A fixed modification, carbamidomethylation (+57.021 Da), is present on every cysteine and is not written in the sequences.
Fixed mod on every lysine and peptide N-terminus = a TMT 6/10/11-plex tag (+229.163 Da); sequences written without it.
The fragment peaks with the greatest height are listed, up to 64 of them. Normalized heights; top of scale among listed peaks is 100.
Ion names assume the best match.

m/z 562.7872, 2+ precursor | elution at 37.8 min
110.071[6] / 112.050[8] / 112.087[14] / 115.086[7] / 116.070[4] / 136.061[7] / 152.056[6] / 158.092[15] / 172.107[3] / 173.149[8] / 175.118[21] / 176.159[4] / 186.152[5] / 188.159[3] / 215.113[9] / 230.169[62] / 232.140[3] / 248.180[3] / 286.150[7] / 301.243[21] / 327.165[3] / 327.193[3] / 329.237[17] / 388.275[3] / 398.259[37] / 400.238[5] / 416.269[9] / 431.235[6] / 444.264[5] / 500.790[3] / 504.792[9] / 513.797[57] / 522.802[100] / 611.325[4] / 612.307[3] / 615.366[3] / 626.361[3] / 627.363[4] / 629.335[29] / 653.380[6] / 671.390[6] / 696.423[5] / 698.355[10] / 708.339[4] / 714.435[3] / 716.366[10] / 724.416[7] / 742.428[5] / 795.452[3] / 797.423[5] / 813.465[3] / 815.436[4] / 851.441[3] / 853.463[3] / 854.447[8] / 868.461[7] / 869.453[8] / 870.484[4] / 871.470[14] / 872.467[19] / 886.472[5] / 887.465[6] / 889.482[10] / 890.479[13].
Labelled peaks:
y1 +R 175.118
y2 +G 232.140
y5 +GAA 431.235
y7 +PT 629.335
b1 +V 329.237
y1-NH3 158.092
y2-NH3 215.113
y3-NH3 286.150
y7-H2O 611.325
y7-NH3 612.307
y8-H3PO4 698.355
b2-H3PO4 398.259
b5-H3PO4 653.380
b6-H3PO4 724.416
b7-H3PO4 795.452
a1 301.243
precursor-H3PO4^2+ 513.797
int(PTGA) 327.165
imm. R-NH3 112.087
whole tag 230.169
What it could be:
1. VS[Phospho]PTGAAGR: 0.99
Modified residues: phosphorylation on S2
Precursor mass error: +0.8 ppm
Explained intensity: 49%
Neutral mass: 1123.560 Da
Residues whose order the peaks leave open: P3-T4, G5-A7

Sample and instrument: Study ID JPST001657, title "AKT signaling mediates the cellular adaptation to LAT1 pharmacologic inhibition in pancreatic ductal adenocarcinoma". The sample derives from Homo sapiens. Proteins were subjected to digestion with trypsin. Instrument = Q Exactive.